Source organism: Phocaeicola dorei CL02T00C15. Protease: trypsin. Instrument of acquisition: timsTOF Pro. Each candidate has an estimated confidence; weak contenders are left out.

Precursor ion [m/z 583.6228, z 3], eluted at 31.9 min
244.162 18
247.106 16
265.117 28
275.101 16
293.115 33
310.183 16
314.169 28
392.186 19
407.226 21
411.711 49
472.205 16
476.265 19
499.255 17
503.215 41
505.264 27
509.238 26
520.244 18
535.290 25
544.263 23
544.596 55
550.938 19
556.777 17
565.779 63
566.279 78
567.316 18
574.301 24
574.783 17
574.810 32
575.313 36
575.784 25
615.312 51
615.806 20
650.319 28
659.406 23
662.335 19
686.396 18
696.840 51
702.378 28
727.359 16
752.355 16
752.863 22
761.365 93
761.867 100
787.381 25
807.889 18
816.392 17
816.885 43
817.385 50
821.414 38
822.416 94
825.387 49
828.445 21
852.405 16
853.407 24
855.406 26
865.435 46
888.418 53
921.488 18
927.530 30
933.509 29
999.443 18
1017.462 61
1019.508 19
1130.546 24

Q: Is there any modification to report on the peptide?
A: Negative.

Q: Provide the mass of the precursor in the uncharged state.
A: 1747.847 Da, calculated as (m/z − 1.00728) × 3.

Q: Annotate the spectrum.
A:
* 244.16 = y2 +PK
* 407.23 = y3 +Y
* 535.29 = y4 +Q
* 650.32 = y5 +D
* 787.38 = y6 +H
* 888.42 = y7 +T
* 1017.46 = y8 +E
* 509.24 = y8++
* 1130.55 = y9 +I
* 565.78 = y9++
* 615.31 = y10++ +V
* 696.84 = y11++ +Y
* 761.37 = y12++ +E
* 825.39 = y13++ +Q
* 520.24 = b4
* 999.44 = y8-H2O
* 556.78 = y9-H2O++
* 752.36 = y12-H2O++
* 752.86 = y12-NH3++
* 816.39 = y13-H2O++
* 816.89 = y13-NH3++
* 503.22 = b4-NH3
* 505.26 = int(EYVI)
* 566.28 = y9++ M+1
* 761.87 = y12++ M+1
* 817.39 = y13-NH3++ M+1

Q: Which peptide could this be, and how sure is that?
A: VQEYVIETHDQYPK
Probability correct: 99%